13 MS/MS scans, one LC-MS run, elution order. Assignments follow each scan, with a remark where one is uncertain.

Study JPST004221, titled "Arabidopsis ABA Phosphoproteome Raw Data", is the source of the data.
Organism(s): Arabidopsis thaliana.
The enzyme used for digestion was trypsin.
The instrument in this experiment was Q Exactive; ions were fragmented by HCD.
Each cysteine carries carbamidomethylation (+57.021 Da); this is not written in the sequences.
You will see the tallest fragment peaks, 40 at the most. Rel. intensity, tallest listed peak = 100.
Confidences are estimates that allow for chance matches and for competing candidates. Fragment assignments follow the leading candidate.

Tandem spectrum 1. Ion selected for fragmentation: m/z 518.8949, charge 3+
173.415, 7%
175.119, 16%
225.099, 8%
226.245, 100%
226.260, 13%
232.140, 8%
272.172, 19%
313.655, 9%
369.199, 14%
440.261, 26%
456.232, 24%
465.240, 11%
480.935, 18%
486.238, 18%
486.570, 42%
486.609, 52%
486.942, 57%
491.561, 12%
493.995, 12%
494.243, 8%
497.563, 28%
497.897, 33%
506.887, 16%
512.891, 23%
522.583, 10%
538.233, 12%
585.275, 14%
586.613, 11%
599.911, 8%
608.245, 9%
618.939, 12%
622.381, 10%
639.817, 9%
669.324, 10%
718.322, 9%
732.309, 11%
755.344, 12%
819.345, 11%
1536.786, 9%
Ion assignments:
| m/z | ion |
|---|---|
| 175.119 | y1 |
| 232.140 | y2 |
| 369.199 | y3 |
| 440.261 | b4-H3PO4 |
| 456.232 | y4 |
| 486.238 | precursor-H3PO4 3+ |
| 497.563 | precursor-CH4SO 3+ |
| 497.897 | precursor-CH4SO 3+ isotope |
| 512.891 | precursor-H2O 3+ |
| 538.233 | b4 |
| 585.275 | y5 |
| 718.322 | b6-H2O |
| 732.309 | y6 |
| 755.344 | y7-CH4SO |
| 819.345 | y7 |
Candidates:
- S[Phospho]RTLPTSM[Oxidation]ESHGR, 70%
- SRT[Phospho]LPTSM[Oxidation]ESHGR, 25%
The doubt is over which residue is modified.

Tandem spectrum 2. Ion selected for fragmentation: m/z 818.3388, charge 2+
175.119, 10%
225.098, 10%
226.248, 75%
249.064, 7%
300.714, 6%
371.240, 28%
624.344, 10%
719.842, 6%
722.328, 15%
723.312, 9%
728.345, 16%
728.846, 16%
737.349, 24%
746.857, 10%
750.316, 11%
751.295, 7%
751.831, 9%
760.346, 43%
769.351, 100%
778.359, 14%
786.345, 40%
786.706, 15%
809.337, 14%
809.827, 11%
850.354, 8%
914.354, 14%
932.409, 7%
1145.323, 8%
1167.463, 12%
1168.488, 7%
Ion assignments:
| m/z | ion |
|---|---|
| 175.119 | y1 |
| 225.098 | b2 |
| 371.240 | y3 |
| 624.344 | y6-H3PO4 |
| 722.328 | y6 |
| 751.295 | b6 |
| 769.351 | precursor-H3PO4 2+ |
| 786.345 | precursor-CH4SO 2+ |
| 809.337 | precursor-H2O 2+ |
| 809.827 | precursor-NH3 2+ |
| 850.354 | b7-CH4SO |
| 914.354 | b7 |
| 1167.463 | b10-H3PO4 |
Candidates:
- HSQM[Oxidation]NHYPSS[Phospho]PVR, 80%
- HSQM[Oxidation]NHYPS[Phospho]SPVR, 10%
The doubt is over which residue is modified.

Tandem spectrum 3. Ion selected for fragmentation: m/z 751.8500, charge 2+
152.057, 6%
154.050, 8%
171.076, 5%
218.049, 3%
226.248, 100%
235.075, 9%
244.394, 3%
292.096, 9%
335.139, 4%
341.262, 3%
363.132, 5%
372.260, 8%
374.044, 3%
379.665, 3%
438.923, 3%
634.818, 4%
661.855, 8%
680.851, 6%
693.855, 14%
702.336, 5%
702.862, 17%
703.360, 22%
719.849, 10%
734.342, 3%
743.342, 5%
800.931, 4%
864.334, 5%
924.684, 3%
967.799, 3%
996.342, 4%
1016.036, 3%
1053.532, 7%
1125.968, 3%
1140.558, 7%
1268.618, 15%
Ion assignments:
| m/z | ion |
|---|---|
| 171.076 | b2-CH4SO |
| 235.075 | b2 |
| 292.096 | b3 |
| 335.139 | a4 |
| 363.132 | b4 |
| 372.260 | y3 |
| 634.818 | y12 2+ |
| 702.862 | precursor-H3PO4 2+ |
| 703.360 | precursor-H3PO4 2+ isotope |
| 719.849 | precursor-CH4SO 2+ |
| 743.342 | precursor-NH3 2+ |
| 1053.532 | y9 |
| 1140.558 | y10 |
| 1268.618 | y12 |
Candidates:
- SM[Oxidation]GASTLQATS[Phospho]PKK, 75%
- SM[Oxidation]GASTLQAT[Phospho]SPKK, 10%
The doubt is over which residue is modified.
Protein's organism: Arabidopsis thaliana

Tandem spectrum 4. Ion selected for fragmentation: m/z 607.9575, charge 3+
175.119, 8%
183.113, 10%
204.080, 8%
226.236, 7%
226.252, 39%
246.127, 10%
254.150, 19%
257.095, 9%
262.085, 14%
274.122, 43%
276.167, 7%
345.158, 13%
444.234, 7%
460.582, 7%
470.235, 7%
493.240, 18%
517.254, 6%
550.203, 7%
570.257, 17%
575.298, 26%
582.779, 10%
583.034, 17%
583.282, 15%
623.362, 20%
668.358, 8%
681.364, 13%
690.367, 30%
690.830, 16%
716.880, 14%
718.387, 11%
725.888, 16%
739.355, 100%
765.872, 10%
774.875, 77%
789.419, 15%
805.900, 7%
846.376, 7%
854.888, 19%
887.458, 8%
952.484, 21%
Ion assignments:
| m/z | ion |
|---|---|
| 175.119 | y1 |
| 246.127 | a2 |
| 274.122 | b2 |
| 276.167 | y2 |
| 345.158 | b3 |
| 444.234 | y7 2+ |
| 493.240 | y12 3+ |
| 575.298 | precursor-H3PO4 3+ |
| 690.367 | y12-H3PO4 2+ |
| 690.830 | y11 2+ |
| 725.888 | y13-H3PO4 2+ |
| 739.355 | y12 2+ |
| 765.872 | y13-H2O 2+ |
| 774.875 | y13 2+ |
| 805.900 | y14-H3PO4 2+ |
| 846.376 | y14-NH3 2+ |
| 854.888 | y14 2+ |
| 887.458 | y7 |
Candidates:
- ICAPPKTS[Phospho]PQKEETR, 75%
- ICAPPKT[Phospho]SPQKEETR, 20%
The doubt is over which residue is modified.

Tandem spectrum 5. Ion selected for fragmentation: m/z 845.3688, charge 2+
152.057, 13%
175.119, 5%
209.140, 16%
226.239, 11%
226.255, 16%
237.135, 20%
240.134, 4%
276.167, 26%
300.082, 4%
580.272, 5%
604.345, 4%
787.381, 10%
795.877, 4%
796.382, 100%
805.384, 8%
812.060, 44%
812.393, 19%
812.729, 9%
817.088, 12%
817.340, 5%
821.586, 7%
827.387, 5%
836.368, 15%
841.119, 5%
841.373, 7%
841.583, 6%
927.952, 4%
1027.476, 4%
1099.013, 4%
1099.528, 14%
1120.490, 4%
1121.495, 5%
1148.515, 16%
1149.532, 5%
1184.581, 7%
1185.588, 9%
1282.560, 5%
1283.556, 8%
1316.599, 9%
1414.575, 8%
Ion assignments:
| m/z | ion |
|---|---|
| 175.119 | y1 |
| 276.167 | y2 |
| 796.382 | precursor-H3PO4 2+ |
| 836.368 | precursor-H2O 2+ |
| 1316.599 | b12-H3PO4 |
| 1414.575 | b12 |
Candidates:
- RESETES[Phospho]SLSLDTR, 20%
- RESETESS[Phospho]LSLDTR, 15%
- RESETESSLS[Phospho]LDTR, 10%
- RES[Phospho]ETESSLSLDTR, 5%
The doubt is over which residue is modified.

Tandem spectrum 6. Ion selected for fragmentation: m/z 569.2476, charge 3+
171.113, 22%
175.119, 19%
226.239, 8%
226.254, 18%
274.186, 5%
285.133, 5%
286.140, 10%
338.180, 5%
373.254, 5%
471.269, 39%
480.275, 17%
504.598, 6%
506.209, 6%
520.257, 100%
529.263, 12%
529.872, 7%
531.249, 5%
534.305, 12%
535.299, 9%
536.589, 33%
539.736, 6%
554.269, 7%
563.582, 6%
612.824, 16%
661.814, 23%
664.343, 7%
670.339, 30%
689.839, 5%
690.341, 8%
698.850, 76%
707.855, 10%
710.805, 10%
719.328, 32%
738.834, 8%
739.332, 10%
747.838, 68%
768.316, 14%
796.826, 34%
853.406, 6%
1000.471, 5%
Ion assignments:
| m/z | ion |
|---|---|
| 171.113 | b2 |
| 175.119 | y1 |
| 274.186 | y2 |
| 286.140 | b3 |
| 373.254 | y3 |
| 536.589 | precursor-H3PO4 3+ |
| 554.269 | y9-H3PO4 2+ |
| 661.814 | y11-H3PO4 2+ |
| 710.805 | y11 2+ |
| 719.328 | y12-H3PO4 2+ |
| 747.838 | y13-H3PO4 2+ |
| 768.316 | y12 2+ |
| 796.826 | y13 2+ |
Candidates:
- LGDSQDRVS[Phospho]QS[Phospho]VVR, 95%
Formula: C62H110N22O30P2

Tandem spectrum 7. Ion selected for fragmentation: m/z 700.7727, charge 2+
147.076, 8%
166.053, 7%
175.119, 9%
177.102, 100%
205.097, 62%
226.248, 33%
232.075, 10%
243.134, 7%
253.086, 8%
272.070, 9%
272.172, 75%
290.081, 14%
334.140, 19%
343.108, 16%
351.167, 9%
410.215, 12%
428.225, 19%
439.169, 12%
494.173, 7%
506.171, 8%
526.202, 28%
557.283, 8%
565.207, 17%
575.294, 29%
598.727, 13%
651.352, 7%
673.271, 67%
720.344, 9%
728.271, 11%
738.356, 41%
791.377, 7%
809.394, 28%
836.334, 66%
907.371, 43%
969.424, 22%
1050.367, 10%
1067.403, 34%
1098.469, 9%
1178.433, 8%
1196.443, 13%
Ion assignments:
| m/z | ion |
|---|---|
| 175.119 | y1 |
| 177.102 | a2 |
| 205.097 | b2 |
| 232.075 | int(CA) |
| 272.070 | int(EC-H2O) |
| 272.172 | y2 |
| 290.081 | int(EC) |
| 334.140 | b3 |
| 428.225 | y4-H3PO4 |
| 439.169 | y3 |
| 494.173 | b4 |
| 526.202 | y4 |
| 565.207 | b5 |
| 575.294 | y5-H3PO4 |
| 598.727 | y9 2+ |
| 673.271 | y5 |
| 728.271 | b6 |
| 738.356 | y6-H3PO4 |
| 809.394 | y7-H3PO4 |
| 836.334 | y6 |
| 907.371 | y7 |
| 969.424 | y8-H3PO4 |
| 1050.367 | y8-NH3 |
| 1067.403 | y8 |
| 1098.469 | y9-H3PO4 |
| 1178.433 | y9-H2O |
| 1196.443 | y9 |
Candidates:
- GFECAYFSS[Phospho]PR, 98%
Formula: C59H82N15O21PS

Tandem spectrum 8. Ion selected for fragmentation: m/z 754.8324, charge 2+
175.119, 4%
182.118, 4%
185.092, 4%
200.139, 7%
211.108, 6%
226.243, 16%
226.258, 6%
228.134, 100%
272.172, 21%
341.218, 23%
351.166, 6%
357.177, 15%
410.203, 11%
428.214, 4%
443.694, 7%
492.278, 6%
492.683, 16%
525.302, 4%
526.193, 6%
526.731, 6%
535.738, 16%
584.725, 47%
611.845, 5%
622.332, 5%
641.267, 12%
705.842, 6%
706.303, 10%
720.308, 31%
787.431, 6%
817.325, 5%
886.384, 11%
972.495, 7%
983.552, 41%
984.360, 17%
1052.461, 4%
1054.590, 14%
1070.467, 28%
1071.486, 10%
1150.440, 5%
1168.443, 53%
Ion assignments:
| m/z | ion |
|---|---|
| 175.119 | y1 |
| 185.092 | int(PS) |
| 200.139 | a2 |
| 211.108 | b2-NH3 |
| 228.134 | b2 |
| 272.172 | y2 |
| 341.218 | b3 |
| 443.694 | y8-H3PO4 2+ |
| 492.683 | y8 2+ |
| 525.302 | b5 |
| 535.738 | y10-H3PO4 2+ |
| 584.725 | y10 2+ |
| 622.332 | y6-H3PO4 |
| 641.267 | y11 2+ |
| 705.842 | precursor-H3PO4 2+ |
| 720.308 | y6 |
| 886.384 | y8-H3PO4 |
| 984.360 | y8 |
| 1070.467 | y10-H3PO4 |
| 1150.440 | y10-H2O |
| 1168.443 | y10 |
Candidates:
- INIPSPS[Phospho]PPSS[Phospho]PR, 95%
Formula: C59H99N17O25P2

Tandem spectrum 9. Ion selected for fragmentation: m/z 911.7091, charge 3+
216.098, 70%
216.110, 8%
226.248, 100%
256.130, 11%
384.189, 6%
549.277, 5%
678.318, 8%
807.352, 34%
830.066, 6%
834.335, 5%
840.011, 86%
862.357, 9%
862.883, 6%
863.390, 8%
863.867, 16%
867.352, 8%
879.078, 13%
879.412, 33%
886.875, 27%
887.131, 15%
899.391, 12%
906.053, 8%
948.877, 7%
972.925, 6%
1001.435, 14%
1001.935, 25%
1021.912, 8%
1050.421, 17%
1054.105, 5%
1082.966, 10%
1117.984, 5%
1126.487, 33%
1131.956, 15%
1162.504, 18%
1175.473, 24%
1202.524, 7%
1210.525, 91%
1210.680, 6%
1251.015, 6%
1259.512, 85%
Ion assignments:
| m/z | ion |
|---|---|
| 216.098 | b2 |
| 256.130 | int(PAS) |
| 384.189 | b4 |
| 549.277 | y5-H3PO4 |
| 678.318 | y6-H3PO4 |
| 840.011 | y22 3+ |
| 899.391 | y16-H3PO4 2+ |
| 972.925 | y17-H3PO4 2+ |
| 1001.435 | b9 |
| 1021.912 | y17 2+ |
| 1050.421 | y18 2+ |
| 1082.966 | y19-H3PO4 2+ |
| 1126.487 | y20-H3PO4 2+ |
| 1131.956 | y19 2+ |
| 1175.473 | y20 2+ |
| 1210.525 | y22-H3PO4 2+ |
| 1251.015 | y22-NH3 2+ |
| 1259.512 | y22 2+ |
Candidates:
- SQPASYGFYSPARDEADDEGS[Phospho]FTR, 60%
- SQPASYGFYSPARDEADDEGSFT[Phospho]R, 30%
The doubt is over which residue is modified.

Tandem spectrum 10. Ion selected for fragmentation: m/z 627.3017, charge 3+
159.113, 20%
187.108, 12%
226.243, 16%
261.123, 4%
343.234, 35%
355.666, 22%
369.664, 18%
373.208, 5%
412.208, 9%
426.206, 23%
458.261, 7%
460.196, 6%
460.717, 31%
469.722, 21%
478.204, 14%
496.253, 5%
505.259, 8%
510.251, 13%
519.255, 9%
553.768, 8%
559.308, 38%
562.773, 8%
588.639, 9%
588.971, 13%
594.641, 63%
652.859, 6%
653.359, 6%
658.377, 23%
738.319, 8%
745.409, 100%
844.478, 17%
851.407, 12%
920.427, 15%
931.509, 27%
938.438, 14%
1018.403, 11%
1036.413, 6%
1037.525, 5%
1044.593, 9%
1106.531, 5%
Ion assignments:
| m/z | ion |
|---|---|
| 159.113 | int(SV-CO) |
| 187.108 | int(SV) |
| 261.123 | int(PY) |
| 343.234 | y3 |
| 369.664 | b7-H3PO4 2+ |
| 373.208 | y7 2+ |
| 426.206 | b8-H3PO4 2+ |
| 458.261 | y4 |
| 469.722 | b9-H3PO4 2+ |
| 478.204 | b5-H3PO4 |
| 519.255 | b10-H3PO4 2+ |
| 559.308 | y5 |
| 562.773 | b11-H3PO4 2+ |
| 594.641 | precursor-H3PO4 3+ |
| 652.859 | y12 2+ |
| 653.359 | y12 2+ isotope |
| 658.377 | y6 |
| 738.319 | b7-H3PO4 |
| 745.409 | y7 |
| 844.478 | y8 |
| 851.407 | b8-H3PO4 |
| 931.509 | y9 |
| 938.438 | b9-H3PO4 |
| 1018.403 | b9-H2O |
| 1036.413 | b9 |
| 1044.593 | y10 |
Candidates:
- S[Phospho]PSSHPYLSVSVTDPVK, 90%
- SPS[Phospho]SHPYLSVSVTDPVK, 5%
The doubt is over which residue is modified.
Formula: C80H127N20O30P

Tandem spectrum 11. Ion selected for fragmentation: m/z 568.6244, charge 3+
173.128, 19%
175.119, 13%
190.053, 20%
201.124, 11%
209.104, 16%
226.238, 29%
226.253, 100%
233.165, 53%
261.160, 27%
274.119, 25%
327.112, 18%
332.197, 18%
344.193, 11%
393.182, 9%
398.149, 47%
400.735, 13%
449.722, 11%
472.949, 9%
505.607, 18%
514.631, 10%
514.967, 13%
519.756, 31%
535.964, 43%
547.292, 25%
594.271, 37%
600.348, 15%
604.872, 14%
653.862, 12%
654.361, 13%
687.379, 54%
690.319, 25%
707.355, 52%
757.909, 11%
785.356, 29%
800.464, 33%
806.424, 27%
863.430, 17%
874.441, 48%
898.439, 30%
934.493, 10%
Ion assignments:
| m/z | ion |
|---|---|
| 173.128 | int(LS-CO) |
| 175.119 | y1 |
| 190.053 | b1 |
| 201.124 | int(LS) |
| 209.104 | int(HA) |
| 327.112 | b2 |
| 344.193 | y6-H3PO4 2+ |
| 393.182 | y6 2+ |
| 398.149 | b3 |
| 400.735 | y7-H3PO4 2+ |
| 449.722 | y7 2+ |
| 505.607 | y13 3+ |
| 535.964 | precursor-H3PO4 3+ |
| 547.292 | y9-NH3 2+ |
| 594.271 | b5 |
| 600.348 | y5-H3PO4 |
| 604.872 | y11-H3PO4 2+ |
| 653.862 | y11 2+ |
| 654.361 | y11 2+ isotope |
| 687.379 | y6-H3PO4 |
| 707.355 | b6 |
| 757.909 | y13 2+ |
| 785.356 | y6 |
| 800.464 | y7-H3PO4 |
| 806.424 | b7 |
| 898.439 | y7 |
Candidates:
- [Acetyl]-M[Oxidation]HAPVLVLSDS[Phospho]LKR, 95%
Formula: C71H123N20O24PS

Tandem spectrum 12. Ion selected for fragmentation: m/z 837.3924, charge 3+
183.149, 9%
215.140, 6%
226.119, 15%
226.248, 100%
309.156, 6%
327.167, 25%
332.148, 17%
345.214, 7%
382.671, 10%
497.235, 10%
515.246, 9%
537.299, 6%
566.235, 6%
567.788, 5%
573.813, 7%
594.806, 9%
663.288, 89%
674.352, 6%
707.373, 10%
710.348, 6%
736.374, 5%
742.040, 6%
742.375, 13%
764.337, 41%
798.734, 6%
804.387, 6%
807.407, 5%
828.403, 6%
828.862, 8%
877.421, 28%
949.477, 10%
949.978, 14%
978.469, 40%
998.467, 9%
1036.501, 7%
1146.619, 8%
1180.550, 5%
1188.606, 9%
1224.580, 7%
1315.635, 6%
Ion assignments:
| m/z | ion |
|---|---|
| 215.140 | int(IT) |
| 226.119 | int(PQ) |
| 309.156 | int(TPQ-H2O) |
| 327.167 | int(TPQ) |
| 332.148 | y6 2+ |
| 382.671 | y7 2+ |
| 497.235 | b5-H2O |
| 515.246 | b5 |
| 566.235 | y5 |
| 594.806 | y11 2+ |
| 663.288 | y6 |
| 707.373 | b7-H2O |
| 764.337 | y7 |
| 877.421 | y8 |
| 949.477 | y19-H3PO4 2+ |
| 949.978 | y19-H3PO4 2+ isotope |
| 978.469 | y9 |
| 998.467 | y19 2+ |
| 1188.606 | y11 |
| 1224.580 | b13-H3PO4 |
Candidates:
- STPQTPISTNAGS[Phospho]PITLTPSGSCR, 55%
- STPQTPIS[Phospho]TNAGSPITLTPSGSCR, 25%
- STPQTPIST[Phospho]NAGSPITLTPSGSCR, 10%
The doubt is over which residue is modified.

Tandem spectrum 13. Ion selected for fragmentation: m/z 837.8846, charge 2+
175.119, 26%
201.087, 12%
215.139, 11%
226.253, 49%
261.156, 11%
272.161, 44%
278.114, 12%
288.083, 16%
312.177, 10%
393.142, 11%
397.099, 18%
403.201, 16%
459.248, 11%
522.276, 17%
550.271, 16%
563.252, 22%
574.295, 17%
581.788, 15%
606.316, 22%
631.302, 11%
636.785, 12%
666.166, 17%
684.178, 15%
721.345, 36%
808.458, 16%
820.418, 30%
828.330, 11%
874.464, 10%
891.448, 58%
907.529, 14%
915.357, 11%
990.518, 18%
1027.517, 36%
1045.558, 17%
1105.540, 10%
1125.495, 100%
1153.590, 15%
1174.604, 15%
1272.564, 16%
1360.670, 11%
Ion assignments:
| m/z | ion |
|---|---|
| 175.119 | y1 |
| 272.161 | b3 |
| 403.201 | b4 |
| 522.276 | a5 |
| 550.271 | b5 |
| 563.252 | y10 2+ |
| 574.295 | y5 |
| 636.785 | y11 2+ |
| 828.330 | y7 |
| 915.357 | y8 |
| 1027.517 | y10-H3PO4 |
| 1125.495 | y10 |
| 1272.564 | y11 |
Candidates:
- TGIMFPISSS[Phospho]PNSTR, 75%
- TGIMFPISS[Phospho]SPNSTR, 20%
The doubt is over which residue is modified.